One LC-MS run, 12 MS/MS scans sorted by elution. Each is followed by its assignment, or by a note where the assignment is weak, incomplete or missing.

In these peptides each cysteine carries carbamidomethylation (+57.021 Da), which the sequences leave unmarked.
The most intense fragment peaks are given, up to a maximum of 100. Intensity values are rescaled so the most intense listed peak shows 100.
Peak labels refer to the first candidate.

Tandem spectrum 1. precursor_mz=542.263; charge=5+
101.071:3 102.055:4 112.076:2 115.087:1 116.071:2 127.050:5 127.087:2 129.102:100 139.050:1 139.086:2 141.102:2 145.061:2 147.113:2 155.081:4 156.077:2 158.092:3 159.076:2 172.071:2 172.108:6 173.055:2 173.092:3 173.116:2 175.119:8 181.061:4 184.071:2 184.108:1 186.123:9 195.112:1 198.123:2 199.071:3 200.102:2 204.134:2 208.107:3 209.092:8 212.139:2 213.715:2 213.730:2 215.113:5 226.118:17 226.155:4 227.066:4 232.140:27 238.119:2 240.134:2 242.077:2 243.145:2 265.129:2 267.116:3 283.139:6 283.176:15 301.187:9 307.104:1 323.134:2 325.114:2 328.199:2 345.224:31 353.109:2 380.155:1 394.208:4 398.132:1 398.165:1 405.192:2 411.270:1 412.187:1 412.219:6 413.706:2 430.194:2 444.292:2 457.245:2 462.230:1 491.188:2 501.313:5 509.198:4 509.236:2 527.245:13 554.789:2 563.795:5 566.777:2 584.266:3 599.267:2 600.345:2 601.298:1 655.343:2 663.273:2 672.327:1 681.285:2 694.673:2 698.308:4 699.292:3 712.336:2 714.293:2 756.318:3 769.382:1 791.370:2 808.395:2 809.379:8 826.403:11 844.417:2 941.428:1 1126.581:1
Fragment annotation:
E immonium	102.055
y1-H2O	129.102
y1	147.113
y2-H2O	186.123
y2	204.134
y3-H2O	283.176
y3	301.187
y4-H2O	411.270
y8-H2O^2+	413.706
y11-H2O^2+	554.789
y11^2+	563.795
b10^2+	584.266
y6	600.345
b6	756.318
y23^3+	808.395
y8-H2O	826.403
y8	844.417
y11	1126.581
Leading candidate: (+26)-EEDNNKPGKEDGNKPGKEDGNKPGK
Conf.: 0.35
Other possibilities: other [0.65]
Observed mass: 2706.279 Da

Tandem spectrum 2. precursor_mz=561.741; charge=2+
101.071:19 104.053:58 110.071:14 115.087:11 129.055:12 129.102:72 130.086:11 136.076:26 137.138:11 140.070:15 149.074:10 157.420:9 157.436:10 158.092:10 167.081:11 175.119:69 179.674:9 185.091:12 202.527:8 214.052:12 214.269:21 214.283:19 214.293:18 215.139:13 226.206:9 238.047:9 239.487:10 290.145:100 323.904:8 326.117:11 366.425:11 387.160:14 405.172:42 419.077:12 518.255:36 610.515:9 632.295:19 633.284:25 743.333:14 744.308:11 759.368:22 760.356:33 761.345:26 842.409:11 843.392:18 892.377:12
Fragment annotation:
Q immonium	101.071
M immonium	104.053
y1-NH3	158.092
y1	175.119
y2	290.145
y3-H2O	387.160
y3	405.172
y4	518.255
y5	633.284
y6-H2O	743.333
y6-NH3	744.308
y6	761.345
y7	892.377
Leading candidate: ETMQDLN(deam)DR
Conf.: 0.99
Other possibilities: n/a
Chemical formula: C43H71N13O20S
Cleavages seen: 7 of 8
Observed mass: 1121.467 Da
Stretches of unproven order: E1-T2

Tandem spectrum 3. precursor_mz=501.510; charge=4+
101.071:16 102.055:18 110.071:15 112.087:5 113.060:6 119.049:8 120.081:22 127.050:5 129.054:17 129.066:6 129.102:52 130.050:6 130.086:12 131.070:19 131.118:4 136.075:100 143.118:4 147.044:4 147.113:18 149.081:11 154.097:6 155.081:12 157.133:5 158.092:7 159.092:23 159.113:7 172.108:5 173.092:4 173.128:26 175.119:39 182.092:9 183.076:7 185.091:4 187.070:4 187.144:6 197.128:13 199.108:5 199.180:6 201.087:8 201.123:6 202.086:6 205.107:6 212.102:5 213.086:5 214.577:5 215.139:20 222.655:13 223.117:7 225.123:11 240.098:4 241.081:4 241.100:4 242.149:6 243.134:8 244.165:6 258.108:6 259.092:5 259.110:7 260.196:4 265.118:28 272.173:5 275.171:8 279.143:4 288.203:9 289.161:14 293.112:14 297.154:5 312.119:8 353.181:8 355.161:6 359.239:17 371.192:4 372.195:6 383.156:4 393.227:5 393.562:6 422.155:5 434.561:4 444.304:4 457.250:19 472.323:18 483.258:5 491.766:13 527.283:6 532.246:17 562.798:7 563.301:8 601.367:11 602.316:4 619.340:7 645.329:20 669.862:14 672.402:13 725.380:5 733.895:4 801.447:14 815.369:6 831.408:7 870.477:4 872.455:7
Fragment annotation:
Q immonium	101.071
E immonium	102.055
H immonium	110.071
R-NH3 immonium	112.087
Y immonium	136.075
y1-NH3	158.092
y1	175.119
y3^2+	222.655
LAG internal	242.149
a2	265.118
b2	293.112
ELQ-H2O internal	353.181
ELQ internal	371.192
b3	422.155
y3	444.304
y9^2+	527.283
y10^2+	562.798
y10^2+ isotope	563.301
y11^2+	619.340
y12^2+	669.862
y13-NH3^2+	725.380
y13^2+	733.895
Leading candidate: YEELQTLAGKHGDDLRR at M+2
Conf.: 0.98
Other possibilities: n/a
Chemical formula: C85H137N27O29
Cleavages seen: 9 of 16
Observed mass: 2002.011 Da (M+2 peak)
Stretches of unproven order: Y1-E2, G9-D14, L15-R16

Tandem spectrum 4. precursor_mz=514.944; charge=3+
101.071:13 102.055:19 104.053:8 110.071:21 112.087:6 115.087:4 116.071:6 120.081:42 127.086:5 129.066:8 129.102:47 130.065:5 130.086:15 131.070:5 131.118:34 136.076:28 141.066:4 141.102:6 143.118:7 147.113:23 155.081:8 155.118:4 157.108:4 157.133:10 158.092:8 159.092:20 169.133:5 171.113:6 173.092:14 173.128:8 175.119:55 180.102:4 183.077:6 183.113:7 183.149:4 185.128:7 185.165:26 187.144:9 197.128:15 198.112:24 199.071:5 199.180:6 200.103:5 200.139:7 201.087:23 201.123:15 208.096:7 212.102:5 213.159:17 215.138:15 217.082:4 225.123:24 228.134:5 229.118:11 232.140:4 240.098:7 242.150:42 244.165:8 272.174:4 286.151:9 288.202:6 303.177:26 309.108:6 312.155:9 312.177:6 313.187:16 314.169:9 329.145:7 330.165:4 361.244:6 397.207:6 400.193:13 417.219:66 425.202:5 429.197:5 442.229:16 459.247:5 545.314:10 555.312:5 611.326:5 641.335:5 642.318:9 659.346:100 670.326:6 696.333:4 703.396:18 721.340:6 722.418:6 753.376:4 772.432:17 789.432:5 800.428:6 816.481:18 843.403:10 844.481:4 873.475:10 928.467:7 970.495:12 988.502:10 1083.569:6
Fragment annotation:
Q immonium	101.071
E immonium	102.055
R-NH3 immonium	112.087
y1-H2O	157.108
y1-NH3	158.092
y1	175.119
b2-NH3	225.123
b2	242.150
y2-NH3	286.151
y2	303.177
IDT-H2O internal	312.155
b3	313.187
AEI internal	314.169
QAE internal	329.145
IDT internal	330.165
y3-NH3	400.193
y3	417.219
b4-NH3	425.202
AEID internal	429.197
b4	442.229
b5	555.312
b7-H2O	753.376
y7-H2O	970.495
Leading candidate: LQAEIDTLK(gg)NQR
Conf.: 0.90
Other possibilities: n/a
Chemical formula: C64H111N21O23
Cleavages seen: 7 of 11
Observed mass: 1541.810 Da
Stretches of unproven order: L1-Q2, D6-K9

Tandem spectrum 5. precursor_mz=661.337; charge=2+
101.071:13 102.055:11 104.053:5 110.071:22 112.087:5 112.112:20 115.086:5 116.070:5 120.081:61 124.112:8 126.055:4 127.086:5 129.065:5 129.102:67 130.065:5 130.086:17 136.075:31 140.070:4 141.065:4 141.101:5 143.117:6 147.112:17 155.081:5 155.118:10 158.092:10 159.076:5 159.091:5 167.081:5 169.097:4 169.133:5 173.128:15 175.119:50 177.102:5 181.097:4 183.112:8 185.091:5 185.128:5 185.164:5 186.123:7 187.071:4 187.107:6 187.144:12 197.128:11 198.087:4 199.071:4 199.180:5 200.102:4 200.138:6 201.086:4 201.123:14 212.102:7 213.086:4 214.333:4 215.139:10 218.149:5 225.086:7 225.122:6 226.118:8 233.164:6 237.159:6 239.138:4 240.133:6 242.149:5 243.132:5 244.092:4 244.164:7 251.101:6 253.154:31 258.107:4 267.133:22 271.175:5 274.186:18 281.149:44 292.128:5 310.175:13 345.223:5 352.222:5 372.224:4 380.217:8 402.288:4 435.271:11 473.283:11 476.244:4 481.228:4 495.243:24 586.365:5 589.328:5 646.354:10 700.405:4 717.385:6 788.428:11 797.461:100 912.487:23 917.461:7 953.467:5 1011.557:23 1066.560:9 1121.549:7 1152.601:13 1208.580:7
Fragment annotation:
Q immonium	101.071
E immonium	102.055
R-NH3 immonium	112.087
F immonium	120.081
y1-NH3	158.092
a2	173.128
y1	175.119
b2-H2O	183.112
b2	201.123
b3-H2O	240.133
y2	274.186
SGF internal	292.128
y4	476.244
y5	589.328
y6	717.385
y7	788.428
y8	917.461
y10	1121.549
y11	1208.580
Leading candidate: ISGFEAQLSDVR
Conf.: 0.99
Other possibilities: n/a
Chemical formula: C57H92N16O20
Cleavages seen: 9 of 11
Observed mass: 1320.659 Da
Stretches of unproven order: G3-F4, S9-D10

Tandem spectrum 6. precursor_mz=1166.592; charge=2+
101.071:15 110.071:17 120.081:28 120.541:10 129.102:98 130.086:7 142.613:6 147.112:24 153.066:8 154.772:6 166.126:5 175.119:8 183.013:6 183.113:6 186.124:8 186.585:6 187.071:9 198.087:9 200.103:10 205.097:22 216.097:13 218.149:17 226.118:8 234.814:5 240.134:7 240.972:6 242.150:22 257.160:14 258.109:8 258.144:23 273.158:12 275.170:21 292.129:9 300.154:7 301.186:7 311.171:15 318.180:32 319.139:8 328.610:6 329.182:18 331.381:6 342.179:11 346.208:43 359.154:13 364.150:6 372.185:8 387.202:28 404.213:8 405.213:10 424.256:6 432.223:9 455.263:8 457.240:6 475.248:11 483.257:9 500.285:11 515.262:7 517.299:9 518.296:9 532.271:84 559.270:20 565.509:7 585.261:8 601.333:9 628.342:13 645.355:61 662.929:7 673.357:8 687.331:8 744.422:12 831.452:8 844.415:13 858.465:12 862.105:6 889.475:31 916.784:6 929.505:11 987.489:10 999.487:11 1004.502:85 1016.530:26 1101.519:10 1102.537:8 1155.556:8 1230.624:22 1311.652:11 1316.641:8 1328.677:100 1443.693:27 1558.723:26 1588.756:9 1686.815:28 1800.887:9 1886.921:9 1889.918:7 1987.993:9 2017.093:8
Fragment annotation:
Q immonium	101.071
F immonium	120.081
y1-H2O	129.102
y1-NH3	130.086
y1	147.112
GE internal	187.071
QS-H2O internal	198.087
AQ internal	200.103
b2	205.097
QS internal	216.097
IQ internal	242.150
y2-H2O	257.160
GEA internal	258.109
y2-NH3	258.144
y2	275.170
LGE internal	300.154
b3	318.180
y3-NH3	329.182
y3	346.208
KDD internal	359.154
SANV internal	372.185
y4-H2O	457.240
y4	475.248
b5-H2O	515.262
y5	532.271
PSQSAN internal	585.261
b6-H2O	628.342
y6	645.355
y7	744.422
b16^2+	844.415
y8	858.465
b8	889.475
y9	929.505
y19-NH3^2+	999.487
b9	1004.502
y10	1016.530
y13-NH3	1311.652
b12	1316.641
y13	1328.677
y14	1443.693
y15	1558.723
b15	1588.756
y16	1686.815
Leading candidate: GFIQSLKDDPSQSANVLGEAQK
Conf.: 0.98
Other possibilities: n/a
Chemical formula: C100H162N28O36
Cleavages seen: 16 of 21
Observed mass: 2331.169 Da
Stretches of unproven order: G1-F2, Q4-L6, P10-Q12

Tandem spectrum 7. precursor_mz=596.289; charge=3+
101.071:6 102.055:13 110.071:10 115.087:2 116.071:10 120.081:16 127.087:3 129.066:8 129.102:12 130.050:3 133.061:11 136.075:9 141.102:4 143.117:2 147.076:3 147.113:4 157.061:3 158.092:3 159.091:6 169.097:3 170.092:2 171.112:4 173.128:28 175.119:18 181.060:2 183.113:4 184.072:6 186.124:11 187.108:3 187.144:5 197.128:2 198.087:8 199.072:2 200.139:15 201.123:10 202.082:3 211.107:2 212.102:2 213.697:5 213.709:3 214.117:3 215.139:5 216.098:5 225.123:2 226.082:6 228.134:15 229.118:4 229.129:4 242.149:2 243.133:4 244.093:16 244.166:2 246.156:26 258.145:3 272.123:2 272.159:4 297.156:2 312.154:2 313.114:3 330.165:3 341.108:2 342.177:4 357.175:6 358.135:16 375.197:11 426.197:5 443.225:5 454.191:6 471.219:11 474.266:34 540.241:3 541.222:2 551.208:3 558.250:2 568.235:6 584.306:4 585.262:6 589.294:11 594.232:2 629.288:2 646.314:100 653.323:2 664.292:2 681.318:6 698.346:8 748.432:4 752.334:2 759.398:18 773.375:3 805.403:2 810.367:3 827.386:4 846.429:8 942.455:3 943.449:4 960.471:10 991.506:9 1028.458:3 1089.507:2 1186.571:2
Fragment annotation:
Q immonium	101.071
E immonium	102.055
LG-CO internal	143.117
y1-NH3	158.092
LG internal	171.112
SL-CO internal	173.128
y1	175.119
SL-H2O internal	183.113
NS-H2O internal	184.072
NI-CO internal	200.139
SL internal	201.123
NS internal	202.082
VE-H2O internal	211.107
LE-CO internal	215.139
a2	216.098
LE-H2O internal	225.123
b2-H2O	226.082
NI internal	228.134
VE internal	229.118
y2-NH3	229.129
LE internal	243.133
b2	244.093
y2	246.156
SLG internal	258.145
GDV internal	272.123
b3-NH3	341.108
NIN internal	342.177
NLE internal	357.175
b3	358.135
y3	375.197
a4	443.225
b4-NH3	454.191
b4	471.219
y4	474.266
b5-NH3	568.235
b5	585.262
y5	589.294
y6-NH3	629.288
y6	646.314
b6-NH3	681.318
b6	698.346
y7	759.398
b7-NH3	810.367
b7	827.386
y8	846.429
y9-H2O	942.455
y9-NH3	943.449
y9	960.471
b9	1028.458
y10	1089.507
Leading candidate: N(deam)QNINLENSLGDVEAR
Conf.: 0.65
Other possibilities: NQ(deam)NINLENSLGDVEAR [0.25]; NQN(deam)INLENSLGDVEAR [0.10]
Localization is not certain.
Observed mass: 1785.845 Da

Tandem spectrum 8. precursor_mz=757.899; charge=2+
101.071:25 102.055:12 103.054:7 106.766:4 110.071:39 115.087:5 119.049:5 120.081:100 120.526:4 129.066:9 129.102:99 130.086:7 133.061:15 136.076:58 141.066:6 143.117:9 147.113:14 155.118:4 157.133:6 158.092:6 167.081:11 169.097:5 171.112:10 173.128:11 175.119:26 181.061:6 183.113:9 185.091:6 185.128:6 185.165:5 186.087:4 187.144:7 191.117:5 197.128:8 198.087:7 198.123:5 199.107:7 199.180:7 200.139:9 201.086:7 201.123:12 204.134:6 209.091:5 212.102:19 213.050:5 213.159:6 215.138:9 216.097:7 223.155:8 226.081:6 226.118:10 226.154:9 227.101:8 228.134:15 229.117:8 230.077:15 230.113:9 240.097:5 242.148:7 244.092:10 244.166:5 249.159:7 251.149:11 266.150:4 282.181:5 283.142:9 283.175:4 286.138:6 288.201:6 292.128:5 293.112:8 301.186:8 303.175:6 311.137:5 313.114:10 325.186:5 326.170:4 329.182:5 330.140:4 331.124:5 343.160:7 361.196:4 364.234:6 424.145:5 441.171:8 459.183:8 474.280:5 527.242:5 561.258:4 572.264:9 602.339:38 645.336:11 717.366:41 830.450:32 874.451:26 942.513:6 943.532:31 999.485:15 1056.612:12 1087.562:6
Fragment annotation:
Q immonium	101.071
y1-NH3	158.092
y1	175.119
b2-NH3	213.050
b2	230.077
b3-H2O	313.114
b3	331.124
y2	361.196
b4-H2O	441.171
b4	459.183
y3	474.280
b5	572.264
y4	602.339
y5	717.366
y6	830.450
y7	943.532
y8	1056.612
Leading candidate: DNTQLLIN(deam)QLWR
Conf.: 0.98
Other possibilities: n/a
Chemical formula: C67H107N19O21
Cleavages seen: 10 of 11
Observed mass: 1513.783 Da
Stretches of unproven order: D1-N2

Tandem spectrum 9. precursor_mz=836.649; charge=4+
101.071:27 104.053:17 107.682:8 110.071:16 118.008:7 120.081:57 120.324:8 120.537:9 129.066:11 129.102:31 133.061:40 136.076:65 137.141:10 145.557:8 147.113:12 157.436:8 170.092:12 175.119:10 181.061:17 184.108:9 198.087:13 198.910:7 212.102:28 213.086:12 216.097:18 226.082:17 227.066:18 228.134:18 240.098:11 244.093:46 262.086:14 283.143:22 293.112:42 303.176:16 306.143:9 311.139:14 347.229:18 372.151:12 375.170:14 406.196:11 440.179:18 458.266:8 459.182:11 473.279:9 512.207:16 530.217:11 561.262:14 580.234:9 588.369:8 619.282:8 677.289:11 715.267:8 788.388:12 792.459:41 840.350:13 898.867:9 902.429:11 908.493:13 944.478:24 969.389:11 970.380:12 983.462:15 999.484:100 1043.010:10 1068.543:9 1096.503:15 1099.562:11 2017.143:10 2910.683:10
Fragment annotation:
Q immonium	101.071
M immonium	104.053
F immonium	120.081
y1-H2O	129.102
Y immonium	136.076
y1	147.113
a2	216.097
b2-H2O	226.082
b2-NH3	227.066
b2	244.093
SAF internal	306.143
y3	347.229
b3	372.151
LNM(ox) internal	375.170
YEI internal	406.196
FYE internal	440.179
b4	459.182
b5-H2O	512.207
b5	530.217
y5	588.369
b6	677.289
y7	792.459
b7	840.350
y16^2+	944.478
b8	969.389
Leading candidate: DQQSAFYEILNM(ox)PNLNEEQRN(deam)GFIQSLK
Conf.: 0.75
Other possibilities: DQQSAFYEILNM(ox)PNLN(deam)EEQRNGFIQSLK [0.05]; DQQSAFYEILNM(ox)PN(deam)LNEEQRNGFIQSLK [0.05]
Observed mass: 3342.567 Da

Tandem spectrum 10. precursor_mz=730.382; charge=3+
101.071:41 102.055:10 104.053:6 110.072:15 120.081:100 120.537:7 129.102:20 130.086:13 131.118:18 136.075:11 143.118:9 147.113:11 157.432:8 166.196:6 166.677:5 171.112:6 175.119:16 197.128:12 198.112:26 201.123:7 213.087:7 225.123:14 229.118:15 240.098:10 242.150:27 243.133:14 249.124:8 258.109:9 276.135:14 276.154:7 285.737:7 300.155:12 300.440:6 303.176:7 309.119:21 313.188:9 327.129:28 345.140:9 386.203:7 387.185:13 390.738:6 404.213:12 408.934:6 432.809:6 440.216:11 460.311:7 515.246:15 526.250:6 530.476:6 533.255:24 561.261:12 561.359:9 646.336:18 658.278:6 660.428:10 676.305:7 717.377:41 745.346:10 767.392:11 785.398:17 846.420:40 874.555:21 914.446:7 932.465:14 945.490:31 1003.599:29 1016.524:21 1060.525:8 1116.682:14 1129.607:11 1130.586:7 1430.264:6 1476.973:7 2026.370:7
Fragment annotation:
Q immonium	101.071
E immonium	102.055
F immonium	120.081
y1-H2O	129.102
y1-NH3	130.086
AV-CO internal	143.118
y1	147.113
AV internal	171.112
VE-CO internal	201.123
b2-NH3	225.123
VE internal	229.118
EQ-H2O internal	240.098
b2	242.150
LE internal	243.133
EQ internal	258.109
FQ internal	276.135
y2	276.154
AVE internal	300.155
b3	313.188
y3-H2O	386.203
y3-NH3	387.185
y3	404.213
y4-H2O	515.246
b5-NH3	526.250
y4	533.255
y5	646.336
y6	717.377
b6-H2O	767.392
b6	785.398
y7	846.420
b7	932.465
y8	945.490
y9	1016.524
b8	1060.525
y10	1129.607
Leading candidate: LQATEK(glut)FQLAVEALEQEK
Conf.: 0.90
Other possibilities: n/a
Chemical formula: C97H157N23O34
Cleavages seen: 14 of 17
Observed mass: 2188.124 Da
Stretches of unproven order: L1-Q2, T4-K6

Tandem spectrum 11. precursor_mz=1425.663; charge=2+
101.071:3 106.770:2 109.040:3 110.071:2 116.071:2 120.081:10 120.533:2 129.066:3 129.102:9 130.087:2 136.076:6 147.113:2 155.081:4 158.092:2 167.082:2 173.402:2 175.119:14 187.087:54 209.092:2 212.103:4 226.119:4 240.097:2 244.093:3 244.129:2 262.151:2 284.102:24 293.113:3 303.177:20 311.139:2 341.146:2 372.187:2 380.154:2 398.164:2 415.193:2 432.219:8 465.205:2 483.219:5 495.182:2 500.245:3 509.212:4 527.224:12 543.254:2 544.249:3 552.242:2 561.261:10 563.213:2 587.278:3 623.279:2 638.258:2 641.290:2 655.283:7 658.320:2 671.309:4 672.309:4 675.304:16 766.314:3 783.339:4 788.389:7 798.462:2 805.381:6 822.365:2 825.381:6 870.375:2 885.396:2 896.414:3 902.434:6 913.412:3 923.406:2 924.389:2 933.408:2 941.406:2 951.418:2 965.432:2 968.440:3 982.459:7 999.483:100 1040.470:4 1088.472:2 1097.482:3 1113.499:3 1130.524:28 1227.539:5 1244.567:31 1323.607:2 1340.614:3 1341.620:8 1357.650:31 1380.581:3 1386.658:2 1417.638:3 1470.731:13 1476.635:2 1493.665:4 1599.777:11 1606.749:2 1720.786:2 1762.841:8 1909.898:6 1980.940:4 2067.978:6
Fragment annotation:
Q immonium	101.071
F immonium	120.081
Y immonium	136.076
y1-NH3	158.092
y1	175.119
PN internal	212.103
NE internal	244.093
YE internal	293.113
y2	303.177
FY internal	311.139
NKD(na) internal	380.154
y3-NH3	415.193
y3	432.219
b4-H2O	509.212
b4	527.224
y4-H2O	543.254
y4	561.261
b5-NH3	638.258
b5	655.283
y5	675.304
b6-NH3	766.314
b6	783.339
y6	788.389
b7	870.375
y7	902.434
a8	913.412
b8-NH3	924.389
b8	941.406
y8-NH3	982.459
y8	999.483
b9	1088.472
y9-NH3	1113.499
y9	1130.524
y10-NH3	1227.539
y10	1244.567
y11-NH3	1340.614
y11	1357.650
b11	1380.581
y12	1470.731
b12-NH3	1476.635
b12	1493.665
y13	1599.777
b13	1606.749
b14	1720.786
y14	1762.841
y15	1909.898
y16	1980.940
y17	2067.978
Leading candidate: FNKDQQSAFYEILNMPNLNEEQR plus a sodium ion in place of a proton (+21.982 Da), site not determined
Conf.: 0.90
Other possibilities: n/a
Observed mass: 2849.311 Da

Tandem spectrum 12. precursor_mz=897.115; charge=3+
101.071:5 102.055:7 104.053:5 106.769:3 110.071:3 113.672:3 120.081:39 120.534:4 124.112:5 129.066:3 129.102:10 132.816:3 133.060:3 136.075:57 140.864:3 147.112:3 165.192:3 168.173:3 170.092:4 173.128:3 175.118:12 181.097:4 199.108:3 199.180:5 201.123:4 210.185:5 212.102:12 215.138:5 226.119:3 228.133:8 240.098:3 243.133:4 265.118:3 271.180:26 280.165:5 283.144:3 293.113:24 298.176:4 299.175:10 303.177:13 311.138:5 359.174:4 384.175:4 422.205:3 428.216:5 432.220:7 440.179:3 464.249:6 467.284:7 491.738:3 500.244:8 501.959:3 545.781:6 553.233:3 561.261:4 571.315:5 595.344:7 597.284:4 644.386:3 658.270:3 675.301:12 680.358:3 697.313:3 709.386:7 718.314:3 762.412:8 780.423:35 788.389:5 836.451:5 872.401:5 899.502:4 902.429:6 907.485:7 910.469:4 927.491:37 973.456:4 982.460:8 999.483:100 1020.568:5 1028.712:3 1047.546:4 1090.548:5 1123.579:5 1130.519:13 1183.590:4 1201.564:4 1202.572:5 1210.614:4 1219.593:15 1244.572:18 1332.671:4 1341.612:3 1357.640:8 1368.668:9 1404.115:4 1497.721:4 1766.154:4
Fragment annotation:
Q immonium	101.071
E immonium	102.055
F immonium	120.081
Y immonium	136.075
y1	175.118
y2	303.177
y3	432.220
EYF internal	440.179
b9^2+	545.781
b13^2+	780.423
b9	1090.548
y9	1130.519
b10-NH3	1202.572
b10	1219.593
y10	1244.572
b11	1332.671
y11	1357.640
Leading candidate: FQ(deam)GRTVTIWEIINSEYFTAEQR
Conf.: 0.30
Other possibilities: other [0.70]
Observed mass: 2688.323 Da

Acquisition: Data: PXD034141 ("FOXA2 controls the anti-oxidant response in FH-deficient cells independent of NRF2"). The specimen is from Mus musculus. Sample conditions: strain: Fh1-/- clone 1 cell line; material: cells; genotype: Fh1 knockout; time: 48 hours culture; extract: RIME immunoprecipitation, on-bead tryptic digest. Proteolysis was carried out with trypsin. Acquired on Q Exactive HF with HCD.